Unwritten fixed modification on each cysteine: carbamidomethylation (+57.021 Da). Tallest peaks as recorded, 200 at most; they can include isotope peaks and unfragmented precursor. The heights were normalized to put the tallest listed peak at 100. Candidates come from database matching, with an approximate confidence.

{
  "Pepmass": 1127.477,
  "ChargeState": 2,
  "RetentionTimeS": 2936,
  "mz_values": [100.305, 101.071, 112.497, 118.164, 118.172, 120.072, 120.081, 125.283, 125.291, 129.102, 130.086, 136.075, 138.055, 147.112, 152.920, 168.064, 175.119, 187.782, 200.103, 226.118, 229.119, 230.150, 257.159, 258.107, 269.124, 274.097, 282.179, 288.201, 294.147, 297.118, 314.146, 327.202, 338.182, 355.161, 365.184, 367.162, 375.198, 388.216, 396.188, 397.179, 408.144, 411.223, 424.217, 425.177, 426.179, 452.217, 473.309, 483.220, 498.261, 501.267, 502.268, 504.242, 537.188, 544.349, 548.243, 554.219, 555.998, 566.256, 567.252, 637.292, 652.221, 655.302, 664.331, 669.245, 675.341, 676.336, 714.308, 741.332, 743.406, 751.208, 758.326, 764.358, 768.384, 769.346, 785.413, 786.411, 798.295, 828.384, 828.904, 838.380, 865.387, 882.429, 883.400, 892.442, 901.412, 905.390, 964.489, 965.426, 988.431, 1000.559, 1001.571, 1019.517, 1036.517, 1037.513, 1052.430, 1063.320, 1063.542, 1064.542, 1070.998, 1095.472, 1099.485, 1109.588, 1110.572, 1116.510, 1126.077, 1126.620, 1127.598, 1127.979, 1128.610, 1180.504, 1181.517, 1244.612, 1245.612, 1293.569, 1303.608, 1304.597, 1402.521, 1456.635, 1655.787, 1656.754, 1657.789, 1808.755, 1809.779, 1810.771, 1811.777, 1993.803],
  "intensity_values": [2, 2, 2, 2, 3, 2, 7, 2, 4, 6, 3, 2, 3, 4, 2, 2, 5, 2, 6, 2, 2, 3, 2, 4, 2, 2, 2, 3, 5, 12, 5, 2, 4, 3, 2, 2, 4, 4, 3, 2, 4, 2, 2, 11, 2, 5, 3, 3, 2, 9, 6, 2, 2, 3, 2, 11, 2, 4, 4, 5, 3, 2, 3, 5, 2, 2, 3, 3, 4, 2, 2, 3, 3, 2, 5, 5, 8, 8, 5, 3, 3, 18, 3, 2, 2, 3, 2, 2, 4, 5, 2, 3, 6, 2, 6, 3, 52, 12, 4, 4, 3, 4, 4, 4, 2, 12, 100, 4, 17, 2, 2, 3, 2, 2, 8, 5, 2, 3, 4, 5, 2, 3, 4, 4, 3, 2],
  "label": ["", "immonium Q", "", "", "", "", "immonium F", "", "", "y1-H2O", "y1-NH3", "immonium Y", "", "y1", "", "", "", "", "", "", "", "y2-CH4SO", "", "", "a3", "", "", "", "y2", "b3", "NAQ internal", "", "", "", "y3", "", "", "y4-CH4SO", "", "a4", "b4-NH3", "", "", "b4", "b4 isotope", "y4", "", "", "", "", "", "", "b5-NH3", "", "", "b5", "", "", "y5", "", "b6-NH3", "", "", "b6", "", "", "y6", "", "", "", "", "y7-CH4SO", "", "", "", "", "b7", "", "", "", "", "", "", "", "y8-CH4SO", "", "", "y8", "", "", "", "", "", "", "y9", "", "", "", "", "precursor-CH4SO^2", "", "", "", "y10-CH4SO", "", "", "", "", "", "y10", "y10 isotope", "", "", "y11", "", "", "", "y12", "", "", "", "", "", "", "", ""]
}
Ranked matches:
#1 [Gln->pyro-Glu]-QNAQEDEYIQSHNFDSAM[Oxidation]K (0.99)
Modified residues: cyclisation to pyroglutamate on the N-terminus and oxidation on M18 | From protein: Ral GTPase-activating protein subunit alpha-2 (RALGAPA2, Q2PPJ7) | Taxon: Homo sapiens

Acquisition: The origin of the sample is Homo sapiens. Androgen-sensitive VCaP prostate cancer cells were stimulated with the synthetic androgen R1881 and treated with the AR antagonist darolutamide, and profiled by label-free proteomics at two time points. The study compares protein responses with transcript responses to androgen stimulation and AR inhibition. Proteolytic enzyme: trypsin. The measurements used Q Exactive Plus as the mass spectrometer and HCD for fragmentation.